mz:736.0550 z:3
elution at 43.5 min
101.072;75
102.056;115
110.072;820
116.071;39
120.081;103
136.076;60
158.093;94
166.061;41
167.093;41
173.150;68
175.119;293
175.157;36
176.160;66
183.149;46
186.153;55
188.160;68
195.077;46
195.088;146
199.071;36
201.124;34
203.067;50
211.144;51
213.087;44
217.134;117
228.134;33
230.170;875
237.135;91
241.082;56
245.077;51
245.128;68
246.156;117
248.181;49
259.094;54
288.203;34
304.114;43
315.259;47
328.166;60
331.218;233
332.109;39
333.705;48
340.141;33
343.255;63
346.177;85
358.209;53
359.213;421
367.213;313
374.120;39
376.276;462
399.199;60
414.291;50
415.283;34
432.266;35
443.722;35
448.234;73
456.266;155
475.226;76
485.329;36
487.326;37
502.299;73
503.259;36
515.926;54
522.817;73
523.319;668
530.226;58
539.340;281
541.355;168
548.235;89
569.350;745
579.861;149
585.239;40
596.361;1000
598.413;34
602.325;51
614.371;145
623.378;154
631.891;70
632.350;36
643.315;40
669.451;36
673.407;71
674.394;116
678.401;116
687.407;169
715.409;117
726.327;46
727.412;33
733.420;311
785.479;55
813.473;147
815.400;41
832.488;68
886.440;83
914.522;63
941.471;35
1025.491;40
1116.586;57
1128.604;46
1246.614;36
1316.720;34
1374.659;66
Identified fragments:
y3+	596.361
cleaved tag	230.170
immonium H	110.072
b3+	569.350
y1+	376.276
b1+	359.213
y4++	367.213
y4+	733.420
y2+	539.340
a1+	331.218
a3+	541.355
b2+	456.266
b5+	813.473
int. HG	195.088
y4-H2O+	715.409
int. PF-CO	217.134
immonium E	102.056
immonium F	120.081
int. VH	237.135
int. PFTSN[+0.9840]	548.235
int. PFT	346.177
int. PF	245.128
y5+	832.488
b10+	1374.659
b6+	914.522
int. PFT-H2O	328.166
immonium Y	136.076
b8+	1116.586
int. EE-H2O	241.082
a5+	785.479
int. EE	259.094
int. PL	211.144
int. N[+0.9840]E	245.077
int. SN[+0.9840]	203.067
int. PL-CO	183.149
int. TSN[+0.9840]	304.114
int. HG-CO	167.093
int. SN[+0.9840]E	332.109
int. N[+0.9840]EE	374.120
First choice: [+229.1629]-EPLPFTSN[+0.9840]EEVHGYK[+229.1629]
Reliability: 95%
Monoisotopic mass: 2205.1359 Da | Mass error: +3.3 ppm | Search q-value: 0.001 | Residues whose order the peaks leave open: P4-F5, S7-N8

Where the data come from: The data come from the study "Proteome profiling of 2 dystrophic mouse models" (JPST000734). The sample was prepared from Mus musculus. Sample details: strain: C57BL/6 background; material: tibialis anterior muscle; health: mixed: healthy and Duchenne muscular dystrophy models; multiplexed genotypes: wild type, mdx, mdx52 (3 mice each); fraction: IEF fraction 39. The digesting enzyme was trypsin. The mass spectrometer used was Q Exactive, with HCD as the fragmentation method.